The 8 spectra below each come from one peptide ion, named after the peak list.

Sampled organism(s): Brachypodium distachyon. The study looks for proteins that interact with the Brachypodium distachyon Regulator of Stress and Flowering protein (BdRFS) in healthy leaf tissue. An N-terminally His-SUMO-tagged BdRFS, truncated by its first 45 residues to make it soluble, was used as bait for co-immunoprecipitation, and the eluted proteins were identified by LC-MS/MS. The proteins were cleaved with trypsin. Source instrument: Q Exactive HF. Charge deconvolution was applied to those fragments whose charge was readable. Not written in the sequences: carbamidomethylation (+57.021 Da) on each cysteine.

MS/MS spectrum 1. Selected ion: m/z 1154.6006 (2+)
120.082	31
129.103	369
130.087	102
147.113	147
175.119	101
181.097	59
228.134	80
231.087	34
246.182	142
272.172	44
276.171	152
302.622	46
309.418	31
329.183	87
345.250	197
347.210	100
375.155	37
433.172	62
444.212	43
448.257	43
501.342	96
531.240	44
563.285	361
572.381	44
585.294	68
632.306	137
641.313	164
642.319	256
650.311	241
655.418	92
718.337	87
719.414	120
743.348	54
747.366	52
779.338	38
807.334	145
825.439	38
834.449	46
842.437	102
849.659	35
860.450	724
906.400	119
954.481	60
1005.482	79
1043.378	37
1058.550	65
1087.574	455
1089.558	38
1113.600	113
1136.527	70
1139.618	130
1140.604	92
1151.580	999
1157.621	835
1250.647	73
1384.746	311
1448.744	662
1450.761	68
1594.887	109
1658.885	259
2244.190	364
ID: FKATDSPLPTVPGYDM[+15.9949]AGVVVK
Certainty: 99%
Matched intensity: 76% | Species: Brachypodium distachyon | Neutral mass: 2307.187 Da | Order not shown by the fragments: F1-K2, P9-T10, P12-Y14, G18-V19
Interpreted peaks:
| m/z | ion |
|---|---|
| 147.11 | y1 |
| 246.18 | y2 |
| 345.25 | y3 |
| 501.34 | y5 |
| 572.38 | y6 |
| 719.41 | y7 |
| 834.45 | y8 |
| 1151.58 | y11 |
| 1250.65 | y12 |
| 1448.74 | y14 |
| 1658.89 | y16 |
| 276.17 | b2 |
| 347.21 | b3 |
| 448.26 | b4 |
| 563.29 | b5 |
| 650.31 | b6 |
| 747.37 | b7 |
| 860.45 | b8 |
| 1058.55 | b10 |
| 1157.62 | b11 |
| 129.10 | y1-H2O |
| 130.09 | y1-NH3 |
| 655.42 | y7-CH4SO |
| 1087.57 | y11-CH4SO |
| 1384.75 | y14-CH4SO |
| 1594.89 | y16-CH4SO |
| 632.31 | b6-H2O |
| 842.44 | b8-H2O |
| 1139.62 | b11-H2O |
| 1140.60 | b11-NH3 |
| 228.13 | internal AGV |
| 375.16 | internal ATDS |
| 433.17 | internal PGYD |
| 120.08 | imm. F |

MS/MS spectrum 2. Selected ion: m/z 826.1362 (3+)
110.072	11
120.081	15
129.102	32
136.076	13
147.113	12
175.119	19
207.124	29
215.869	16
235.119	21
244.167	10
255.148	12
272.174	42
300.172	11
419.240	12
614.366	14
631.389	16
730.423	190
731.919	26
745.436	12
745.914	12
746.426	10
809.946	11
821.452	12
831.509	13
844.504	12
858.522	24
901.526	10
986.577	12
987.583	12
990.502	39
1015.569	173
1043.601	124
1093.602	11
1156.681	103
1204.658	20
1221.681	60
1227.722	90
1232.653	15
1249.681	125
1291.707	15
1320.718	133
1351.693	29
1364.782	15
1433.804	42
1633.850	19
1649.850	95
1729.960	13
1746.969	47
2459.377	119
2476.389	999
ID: RIIFTNVGNPHALGQKPLTFPR
Certainty: 99%
Matched intensity: 83% | Species: Brachypodium distachyon | Neutral mass: 2475.387 Da | Order not shown by the fragments: R1-T5, P17-T19
Interpreted peaks:
| m/z | ion |
|---|---|
| 175.12 | y1 |
| 272.17 | y2 |
| 419.24 | y3 |
| 730.42 | y6 |
| 858.52 | y7 |
| 986.58 | y8 |
| 1043.60 | y9 |
| 1156.68 | y10 |
| 1227.72 | y11 |
| 614.37 | y11++ |
| 1364.78 | y12 |
| 631.39 | b5 |
| 745.44 | b6 |
| 844.50 | b7 |
| 901.53 | b8 |
| 1015.57 | b9 |
| 1249.68 | b11 |
| 1320.72 | b12 |
| 1433.80 | b13 |
| 745.91 | b14++ |
| 809.95 | b15++ |
| 1746.97 | b16 |
| 255.15 | y2-NH3 |
| 1232.65 | b11-NH3 |
| 1729.96 | b16-NH3 |
| 1221.68 | a11 |
| 2476.39 | precursor |
| 207.12 | internal PH-CO |
| 235.12 | internal PH |
| 110.07 | imm. H |
| 120.08 | imm. F |
| 987.58 | y8 M+1 |

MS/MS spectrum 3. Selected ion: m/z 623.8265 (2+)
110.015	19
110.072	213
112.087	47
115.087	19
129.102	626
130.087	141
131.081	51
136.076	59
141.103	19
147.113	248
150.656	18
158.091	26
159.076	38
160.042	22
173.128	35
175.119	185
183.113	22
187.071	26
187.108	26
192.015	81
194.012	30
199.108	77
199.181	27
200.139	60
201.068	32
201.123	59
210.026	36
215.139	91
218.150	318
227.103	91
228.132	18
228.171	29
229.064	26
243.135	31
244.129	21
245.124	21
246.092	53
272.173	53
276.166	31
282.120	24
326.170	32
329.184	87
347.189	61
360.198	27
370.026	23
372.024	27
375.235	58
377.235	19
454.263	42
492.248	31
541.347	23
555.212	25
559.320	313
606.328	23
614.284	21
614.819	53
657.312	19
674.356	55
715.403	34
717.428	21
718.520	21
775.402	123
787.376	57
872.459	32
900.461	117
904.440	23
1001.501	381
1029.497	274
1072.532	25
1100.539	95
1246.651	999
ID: EIERQMIEAK
Certainty: 99%
Matched intensity: 54% | Species: Brachypodium distachyon | Neutral mass: 1245.638 Da | Order not shown by the fragments: E1-I2, E3-M6
Interpreted peaks:
| m/z | ion |
|---|---|
| 147.11 | y1 |
| 218.15 | y2 |
| 347.19 | y3 |
| 243.14 | b2 |
| 787.38 | b6 |
| 900.46 | b7 |
| 1029.50 | b8 |
| 1100.54 | b9 |
| 129.10 | y1-H2O |
| 130.09 | y1-NH3 |
| 200.14 | y2-H2O |
| 201.12 | y2-NH3 |
| 329.18 | y3-H2O |
| 215.14 | a2 |
| 614.82 | precursor-H2O++ |
| 1246.65 | precursor |
| 112.09 | imm. R-NH3 |

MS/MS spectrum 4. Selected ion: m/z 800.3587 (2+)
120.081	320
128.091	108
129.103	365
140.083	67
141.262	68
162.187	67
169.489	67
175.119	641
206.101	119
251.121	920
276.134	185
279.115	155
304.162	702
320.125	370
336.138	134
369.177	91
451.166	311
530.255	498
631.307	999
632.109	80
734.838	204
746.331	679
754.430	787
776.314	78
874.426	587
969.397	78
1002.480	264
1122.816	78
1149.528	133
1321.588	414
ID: MFGDFQKDTPEER
Certainty: 99%
Matched intensity: 78% | Species: Brachypodium distachyon | Neutral mass: 1598.703 Da | Order not shown by the fragments: P10-E11
Interpreted peaks:
| m/z | ion |
|---|---|
| 175.12 | y1 |
| 304.16 | y2 |
| 530.26 | y4 |
| 631.31 | y5 |
| 746.33 | y6 |
| 874.43 | y7 |
| 1002.48 | y8 |
| 1321.59 | y11 |
| 734.84 | y12++ |
| 279.12 | b2 |
| 336.14 | b3 |
| 451.17 | b4 |
| 969.40 | b8 |
| 251.12 | a2 |
| 276.13 | internal FQ |
| 320.13 | internal FGD |
| 120.08 | imm. F |

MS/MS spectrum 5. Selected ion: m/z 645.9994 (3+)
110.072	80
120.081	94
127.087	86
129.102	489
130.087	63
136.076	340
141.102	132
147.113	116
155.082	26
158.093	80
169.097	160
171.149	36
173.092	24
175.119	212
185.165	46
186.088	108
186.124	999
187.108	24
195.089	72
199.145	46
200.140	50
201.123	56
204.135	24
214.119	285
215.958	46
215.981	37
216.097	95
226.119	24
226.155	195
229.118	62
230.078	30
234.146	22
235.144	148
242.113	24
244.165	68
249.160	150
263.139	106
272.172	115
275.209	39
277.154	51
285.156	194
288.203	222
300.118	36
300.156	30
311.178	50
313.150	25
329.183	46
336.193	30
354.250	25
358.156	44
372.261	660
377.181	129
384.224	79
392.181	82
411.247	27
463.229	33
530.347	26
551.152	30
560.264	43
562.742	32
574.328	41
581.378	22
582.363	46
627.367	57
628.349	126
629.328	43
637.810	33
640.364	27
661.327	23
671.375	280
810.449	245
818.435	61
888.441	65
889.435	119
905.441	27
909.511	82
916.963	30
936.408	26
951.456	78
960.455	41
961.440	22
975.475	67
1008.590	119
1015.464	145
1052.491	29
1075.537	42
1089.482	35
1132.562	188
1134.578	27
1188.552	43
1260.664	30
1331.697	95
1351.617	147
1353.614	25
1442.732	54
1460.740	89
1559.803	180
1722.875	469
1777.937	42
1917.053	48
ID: NVYVEAKGEQFPSDPKK
Certainty: 99%
Matched intensity: 56% | Species: Brachypodium distachyon | Neutral mass: 1934.976 Da | Order not shown by the fragments: N1-V2, E9-Q10, S13-D14
Interpreted peaks:
| m/z | ion |
|---|---|
| 147.11 | y1 |
| 275.21 | y2 |
| 372.26 | y3 |
| 574.33 | y5 |
| 671.38 | y6 |
| 336.19 | y6++ |
| 818.44 | y7 |
| 1075.54 | y9 |
| 1132.56 | y10 |
| 1260.66 | y11 |
| 1331.70 | y12 |
| 1460.74 | y13 |
| 1559.80 | y14 |
| 1722.88 | y15 |
| 214.12 | b2 |
| 377.18 | b3 |
| 129.10 | y1-H2O |
| 130.09 | y1-NH3 |
| 354.25 | y3-H2O |
| 235.14 | y4-H2O++ |
| 1442.73 | y13-H2O |
| 186.12 | a2 |
| 200.14 | internal AK |
| 201.12 | internal VE-CO |
| 226.16 | internal PK |
| 229.12 | internal VE |
| 263.14 | internal VY |
| 300.12 | internal PSD |
| 300.16 | internal VEA |
| 329.18 | internal EAK |
| 392.18 | internal YVE |
| 120.08 | imm. F |
| 136.08 | imm. Y |

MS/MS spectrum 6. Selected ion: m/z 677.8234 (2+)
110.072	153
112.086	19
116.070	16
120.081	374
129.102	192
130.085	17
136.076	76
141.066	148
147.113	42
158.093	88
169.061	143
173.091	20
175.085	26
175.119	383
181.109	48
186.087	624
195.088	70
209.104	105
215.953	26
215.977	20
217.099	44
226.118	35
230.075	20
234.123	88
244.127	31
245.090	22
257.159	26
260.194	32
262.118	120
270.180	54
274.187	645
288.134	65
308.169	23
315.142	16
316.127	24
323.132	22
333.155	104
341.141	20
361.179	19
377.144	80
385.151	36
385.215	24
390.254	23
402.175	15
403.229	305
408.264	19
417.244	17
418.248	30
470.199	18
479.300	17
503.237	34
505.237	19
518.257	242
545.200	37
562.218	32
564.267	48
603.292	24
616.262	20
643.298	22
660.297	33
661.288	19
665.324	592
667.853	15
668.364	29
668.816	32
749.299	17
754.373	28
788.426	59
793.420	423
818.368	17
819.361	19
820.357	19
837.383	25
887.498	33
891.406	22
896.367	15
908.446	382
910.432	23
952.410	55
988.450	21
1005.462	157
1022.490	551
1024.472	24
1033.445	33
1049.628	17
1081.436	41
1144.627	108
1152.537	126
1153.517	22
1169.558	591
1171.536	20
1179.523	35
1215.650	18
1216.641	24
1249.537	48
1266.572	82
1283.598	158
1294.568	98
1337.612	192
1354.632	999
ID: ANFNDKFDEVR
Certainty: 99%
Matched intensity: 74% | Species: Brachypodium distachyon | Neutral mass: 1353.632 Da | Order not shown by the fragments: none
Interpreted peaks:
| m/z | ion |
|---|---|
| 175.12 | y1 |
| 274.19 | y2 |
| 403.23 | y3 |
| 518.26 | y4 |
| 665.32 | y5 |
| 793.42 | y6 |
| 908.45 | y7 |
| 1022.49 | y8 |
| 1169.56 | y9 |
| 1283.60 | y10 |
| 186.09 | b2 |
| 333.16 | b3 |
| 837.38 | b7 |
| 952.41 | b8 |
| 257.16 | y2-NH3 |
| 385.22 | y3-H2O |
| 1005.46 | y8-NH3 |
| 503.24 | y8-NH3++ |
| 1152.54 | y9-NH3 |
| 1266.57 | y10-NH3 |
| 169.06 | b2-NH3 |
| 315.14 | b3-H2O |
| 316.13 | b3-NH3 |
| 545.20 | b5-NH3 |
| 820.36 | b7-NH3 |
| 158.09 | a2 |
| 668.82 | precursor-H2O++ |
| 1354.63 | precursor |
| 230.08 | internal ND |
| 234.12 | internal NF-CO |
| 244.13 | internal DK |
| 262.12 | internal NF |
| 377.14 | internal FND |
| 505.24 | internal FNDK |
| 112.09 | imm. R-NH3 |
| 120.08 | imm. F |

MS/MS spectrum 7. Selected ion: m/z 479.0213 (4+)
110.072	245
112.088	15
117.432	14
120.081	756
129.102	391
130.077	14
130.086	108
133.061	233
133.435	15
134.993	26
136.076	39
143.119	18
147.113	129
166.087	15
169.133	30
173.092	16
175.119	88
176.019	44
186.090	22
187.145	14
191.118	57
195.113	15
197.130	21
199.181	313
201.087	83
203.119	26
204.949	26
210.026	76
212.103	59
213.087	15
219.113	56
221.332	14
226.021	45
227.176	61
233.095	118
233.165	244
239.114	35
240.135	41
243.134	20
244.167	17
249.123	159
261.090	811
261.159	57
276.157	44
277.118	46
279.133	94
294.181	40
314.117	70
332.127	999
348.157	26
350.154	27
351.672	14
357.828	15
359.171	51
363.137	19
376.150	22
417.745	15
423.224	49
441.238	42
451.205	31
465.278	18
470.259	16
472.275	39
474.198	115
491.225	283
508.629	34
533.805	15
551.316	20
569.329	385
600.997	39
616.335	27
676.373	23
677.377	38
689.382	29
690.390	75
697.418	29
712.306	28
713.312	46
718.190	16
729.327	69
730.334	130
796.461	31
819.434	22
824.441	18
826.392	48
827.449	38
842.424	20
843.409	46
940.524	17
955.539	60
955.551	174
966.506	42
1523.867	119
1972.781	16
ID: LFEPRPPLEHKPPVEK
Certainty: 99%
Matched intensity: 34% | Species: Brachypodium distachyon | Neutral mass: 1912.056 Da | Order not shown by the fragments: L1-F2, P4-E9, P13-V14
Interpreted peaks:
| m/z | ion |
|---|---|
| 147.11 | y1 |
| 276.16 | y2 |
| 472.28 | y4 |
| 569.33 | y5 |
| 697.42 | y6 |
| 417.75 | y7++ |
| 1523.87 | y13 |
| 508.63 | y13+++ |
| 261.16 | b2 |
| 129.10 | y1-H2O |
| 130.09 | y1-NH3 |
| 551.32 | y5-H2O |
| 233.17 | a2 |
| 294.18 | internal PPV |
| 423.22 | internal PPVE |
| 690.39 | internal PRPPLE |
| 110.07 | imm. H |
| 112.09 | imm. R-NH3 |
| 120.08 | imm. F |

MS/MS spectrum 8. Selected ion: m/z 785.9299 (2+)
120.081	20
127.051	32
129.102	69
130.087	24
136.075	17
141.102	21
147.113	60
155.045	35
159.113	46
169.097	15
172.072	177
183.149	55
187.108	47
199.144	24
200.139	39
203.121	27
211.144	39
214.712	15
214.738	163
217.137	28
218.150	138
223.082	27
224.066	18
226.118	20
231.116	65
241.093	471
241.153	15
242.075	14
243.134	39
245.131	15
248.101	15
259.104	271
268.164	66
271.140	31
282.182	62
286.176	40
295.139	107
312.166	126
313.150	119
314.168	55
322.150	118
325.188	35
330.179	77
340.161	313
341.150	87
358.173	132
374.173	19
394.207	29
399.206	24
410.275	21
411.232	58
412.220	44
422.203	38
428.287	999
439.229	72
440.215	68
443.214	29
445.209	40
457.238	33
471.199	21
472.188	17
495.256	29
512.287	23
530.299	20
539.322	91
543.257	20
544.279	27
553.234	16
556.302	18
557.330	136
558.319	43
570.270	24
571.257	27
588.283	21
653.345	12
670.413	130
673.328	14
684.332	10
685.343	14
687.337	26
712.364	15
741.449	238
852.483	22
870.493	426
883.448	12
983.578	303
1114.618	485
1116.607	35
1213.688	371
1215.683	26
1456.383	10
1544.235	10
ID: GNSVVMIEALEPIAK
Certainty: 99%
Matched intensity: 78% | Neutral mass: 1569.845 Da | Order not shown by the fragments: G1-N2, P12-I13
Interpreted peaks:
| m/z | ion |
|---|---|
| 147.11 | y1 |
| 218.15 | y2 |
| 428.29 | y4 |
| 557.33 | y5 |
| 670.41 | y6 |
| 741.45 | y7 |
| 870.49 | y8 |
| 983.58 | y9 |
| 1114.62 | y10 |
| 1213.69 | y11 |
| 172.07 | b2 |
| 259.10 | b3 |
| 358.17 | b4 |
| 457.24 | b5 |
| 588.28 | b6 |
| 129.10 | y1-H2O |
| 130.09 | y1-NH3 |
| 200.14 | y2-H2O |
| 410.28 | y4-H2O |
| 539.32 | y5-H2O |
| 852.48 | y8-H2O |
| 155.05 | b2-NH3 |
| 241.09 | b3-H2O |
| 242.08 | b3-NH3 |
| 340.16 | b4-H2O |
| 439.23 | b5-H2O |
| 440.22 | b5-NH3 |
| 570.27 | b6-H2O |
| 571.26 | b6-NH3 |
| 684.33 | b7-NH3 |
| 330.18 | a4 |
| 159.11 | internal SV-CO |
| 169.10 | internal SV-H2O |
| 183.15 | internal PI-CO |
| 187.11 | internal SV |
| 199.14 | internal VV |
| 203.12 | internal VM-CO |
| 211.14 | internal PI |
| 217.14 | internal MI-CO |
| 231.12 | internal VM |
| 243.13 | internal IE |
| 245.13 | internal MI |
| 268.16 | internal SVV-H2O |
| 282.18 | internal PIA |
| 286.18 | internal SVV |
| 374.17 | internal MIE |
| 443.21 | internal EALE |
| 445.21 | internal MIEA |